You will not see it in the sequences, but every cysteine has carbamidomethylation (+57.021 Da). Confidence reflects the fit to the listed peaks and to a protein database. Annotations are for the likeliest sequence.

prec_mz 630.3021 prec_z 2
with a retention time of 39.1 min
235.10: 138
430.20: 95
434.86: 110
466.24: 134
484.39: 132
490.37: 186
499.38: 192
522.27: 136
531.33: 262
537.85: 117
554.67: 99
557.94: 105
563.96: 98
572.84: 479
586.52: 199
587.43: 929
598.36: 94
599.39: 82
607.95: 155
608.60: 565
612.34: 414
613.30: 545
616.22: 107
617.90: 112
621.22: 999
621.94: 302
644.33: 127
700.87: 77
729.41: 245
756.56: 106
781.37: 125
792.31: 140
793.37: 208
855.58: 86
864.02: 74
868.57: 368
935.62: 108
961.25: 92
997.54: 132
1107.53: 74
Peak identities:
430.20	y_3+
531.33	y_4+
644.33	y_5+
781.37	y_6+
868.57	y_7+
434.86	y_7++
997.54	y_8+
499.38	y_8++
572.84	y_9++
616.22	b_5+
729.41	b_6+
1107.53	b_9+
598.36	b_5-H2O+
235.10	a_2+
621.22	precursor-H2O++
Call: DFESHITNYK[Label:13C(6)] (secure)
Mods: a heavy SILAC label on K10
Calculated mass: 1258.5925 Da
Precursor mass error: -2.3 ppm
Matched intensity: 41%
Source protein: Eukaryotic translation initiation factor 3 subunit C (Eif3c, Q8R1B4)
Taxon: Mus musculus
Precursor neutral mass: 1258.590 Da

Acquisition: The sample derives from Mus musculus. Recorded for this sample: strain: TtT/GF; material: cultured cells; silac mix: vehicle (light) and TGFβ (heavy); fraction: fraction 9. Proteins were proteolysed with trypsin. Data were collected on LTQ Orbitrap. The fragment scans are low resolution (about ±0.5 m/z).